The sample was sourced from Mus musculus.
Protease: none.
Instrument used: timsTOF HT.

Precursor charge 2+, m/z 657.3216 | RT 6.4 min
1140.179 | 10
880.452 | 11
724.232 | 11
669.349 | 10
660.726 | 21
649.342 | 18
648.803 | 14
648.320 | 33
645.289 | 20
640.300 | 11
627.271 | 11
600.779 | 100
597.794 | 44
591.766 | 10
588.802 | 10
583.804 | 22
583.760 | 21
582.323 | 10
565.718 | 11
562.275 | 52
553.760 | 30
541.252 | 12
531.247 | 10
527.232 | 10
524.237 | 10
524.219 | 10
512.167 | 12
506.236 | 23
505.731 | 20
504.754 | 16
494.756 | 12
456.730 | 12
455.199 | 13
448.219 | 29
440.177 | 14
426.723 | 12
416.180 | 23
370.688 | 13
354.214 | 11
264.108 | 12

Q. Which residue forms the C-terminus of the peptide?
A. Residue: threonine (T).

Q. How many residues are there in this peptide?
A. A total of 12 residues.

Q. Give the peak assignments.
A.
int(PQK)	354.214
y4-H2O	416.180
b9^2	504.754
b10-NH3^2	553.760
b10^2	562.275
b5	582.323
y11-H2O^2	591.766
b11^2	597.794
y11^2	600.779
y6-H2O	627.271
y6	645.289
prec-H2O^2	648.320
prec-NH3^2	648.803
b6	669.349
b8	880.452

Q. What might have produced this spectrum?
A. LPQKDSPNQDAT [confident]

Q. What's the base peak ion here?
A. Ion y11^2 is the peak at m/z 600.779: the last 11 residues (PQKDSPNQDAT), charge 2+.

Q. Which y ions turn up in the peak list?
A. y6 and y11.